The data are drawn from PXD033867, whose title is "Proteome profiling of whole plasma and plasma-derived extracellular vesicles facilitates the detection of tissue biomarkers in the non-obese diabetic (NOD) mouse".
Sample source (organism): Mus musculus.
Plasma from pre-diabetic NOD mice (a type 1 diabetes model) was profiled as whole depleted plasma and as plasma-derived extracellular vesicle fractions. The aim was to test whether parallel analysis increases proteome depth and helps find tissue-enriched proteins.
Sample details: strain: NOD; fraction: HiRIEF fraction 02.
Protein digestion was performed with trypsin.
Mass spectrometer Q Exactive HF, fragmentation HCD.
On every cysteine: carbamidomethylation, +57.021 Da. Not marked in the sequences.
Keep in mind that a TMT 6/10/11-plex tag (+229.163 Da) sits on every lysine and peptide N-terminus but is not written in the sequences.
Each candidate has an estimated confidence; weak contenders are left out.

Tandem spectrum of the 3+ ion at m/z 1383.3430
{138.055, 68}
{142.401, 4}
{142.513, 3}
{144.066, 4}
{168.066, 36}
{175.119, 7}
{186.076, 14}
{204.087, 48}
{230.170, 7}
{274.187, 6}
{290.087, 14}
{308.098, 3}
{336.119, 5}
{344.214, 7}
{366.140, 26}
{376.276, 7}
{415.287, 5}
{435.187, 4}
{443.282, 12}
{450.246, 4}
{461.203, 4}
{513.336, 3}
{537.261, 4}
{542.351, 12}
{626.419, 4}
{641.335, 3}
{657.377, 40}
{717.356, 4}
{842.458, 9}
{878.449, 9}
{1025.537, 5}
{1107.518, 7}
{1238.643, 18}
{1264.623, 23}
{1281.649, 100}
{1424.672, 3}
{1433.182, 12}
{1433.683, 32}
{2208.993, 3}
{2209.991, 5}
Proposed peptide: none found
Observed mass: 4147.007 Da